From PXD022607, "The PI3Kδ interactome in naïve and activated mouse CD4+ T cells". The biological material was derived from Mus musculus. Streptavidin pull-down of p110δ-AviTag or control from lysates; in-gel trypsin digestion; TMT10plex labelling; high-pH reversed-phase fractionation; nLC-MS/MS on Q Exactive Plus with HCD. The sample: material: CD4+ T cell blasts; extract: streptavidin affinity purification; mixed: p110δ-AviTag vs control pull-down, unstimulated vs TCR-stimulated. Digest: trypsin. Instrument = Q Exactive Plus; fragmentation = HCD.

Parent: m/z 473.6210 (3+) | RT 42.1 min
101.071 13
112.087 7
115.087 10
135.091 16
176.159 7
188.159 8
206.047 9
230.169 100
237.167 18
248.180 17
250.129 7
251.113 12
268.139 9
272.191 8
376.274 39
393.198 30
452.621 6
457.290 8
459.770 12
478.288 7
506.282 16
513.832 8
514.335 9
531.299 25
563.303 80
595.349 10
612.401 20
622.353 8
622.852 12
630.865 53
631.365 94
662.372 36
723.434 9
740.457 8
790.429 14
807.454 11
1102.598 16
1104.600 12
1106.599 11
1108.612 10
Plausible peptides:
  [TMT6plex]-M[Dioxidation]LGVQRPK[TMT6plex] (prob. 0.90)
Chemical formula: C56[13C]8H113N15[15N]2O16S
Bonds covered: 7 of 7
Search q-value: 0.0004
Protein: Myb-binding protein 1A (Mybbp1a, Q7TPV4)
Species: Mus musculus
Measured neutral mass: 1417.841 Da
Residues whose order the peaks leave open: none
Assigned peaks:
- whole tag, 230.169
- b3, 563.303
- y1, 376.274
- b4, 662.372
- b1, 393.198
- y3-NH3, 612.401
- y2 2+, 237.167
- b2, 506.282
- b5, 790.429
- immonium Q, 101.071
- y7 2+ M+1, 514.335
- y7 2+, 513.832
- y6 2+, 457.290
- y4-NH3, 740.457
- immonium R-NH3, 112.087
- a2, 478.288